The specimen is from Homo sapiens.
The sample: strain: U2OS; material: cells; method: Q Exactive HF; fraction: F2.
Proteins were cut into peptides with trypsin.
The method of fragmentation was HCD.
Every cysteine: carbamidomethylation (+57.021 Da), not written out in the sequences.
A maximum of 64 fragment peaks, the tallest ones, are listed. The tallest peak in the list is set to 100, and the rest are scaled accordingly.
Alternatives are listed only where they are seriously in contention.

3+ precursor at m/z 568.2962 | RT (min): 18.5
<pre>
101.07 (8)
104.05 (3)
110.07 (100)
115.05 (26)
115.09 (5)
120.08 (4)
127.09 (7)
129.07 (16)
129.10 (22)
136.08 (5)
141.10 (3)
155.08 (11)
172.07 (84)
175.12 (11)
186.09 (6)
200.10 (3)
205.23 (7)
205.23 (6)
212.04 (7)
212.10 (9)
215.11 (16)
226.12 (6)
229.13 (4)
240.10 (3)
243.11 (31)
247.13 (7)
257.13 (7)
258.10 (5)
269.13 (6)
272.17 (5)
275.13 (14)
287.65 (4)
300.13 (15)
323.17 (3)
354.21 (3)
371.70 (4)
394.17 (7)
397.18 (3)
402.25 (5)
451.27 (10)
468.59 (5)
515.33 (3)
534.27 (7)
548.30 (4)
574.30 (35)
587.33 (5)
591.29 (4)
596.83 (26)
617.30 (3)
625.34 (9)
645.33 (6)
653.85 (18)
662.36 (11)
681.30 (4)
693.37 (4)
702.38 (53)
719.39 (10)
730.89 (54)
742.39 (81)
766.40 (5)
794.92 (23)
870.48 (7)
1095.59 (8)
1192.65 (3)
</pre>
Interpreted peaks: y1 = 175.12; y5 = 574.30; y5^2 = 287.65; y6 = 645.33; y6^2 = 323.17; y7 = 742.39; y7^2 = 371.70; y8 = 870.48; y10 = 1095.59; y10^2 = 548.30; y11 = 1192.65; y11^2 = 596.83; y12^2 = 625.34; y13^2 = 653.85; y14^2 = 702.38; y15^2 = 730.89; y16^2 = 766.40; y17^2 = 794.92; b1 = 115.05; b2 = 172.07; b3 = 243.11; b4 = 300.13; b5 = 397.18; y14-H2O^2 = 693.37; a3 = 215.11; internal-GP-CO = 127.09; internal-GA = 129.07; internal-GP = 155.08; internal-GAG = 186.09; internal-GPG = 212.10; internal-PQ = 226.12; internal-GPGG = 269.13; internal-PQK = 354.21; internal-PPQK = 451.27; internal-PGGPPQ = 534.27; imm. Q = 101.07
Best match: [Carbamyl]-AGAGPGGPPQKPAPSSQR [confident]
Mods: carbamylation on the N-terminus
Mass error: +7.1 ppm
Backbone bonds with an ion: 13 of 17
Protein: U3 small nucleolar RNA-associated protein 18 homolog (UTP18, Q9Y5J1)
Species: Homo sapiens
Measured neutral mass: 1701.867 Da
Residues the ladder does not order: P9-Q10, P14-Q17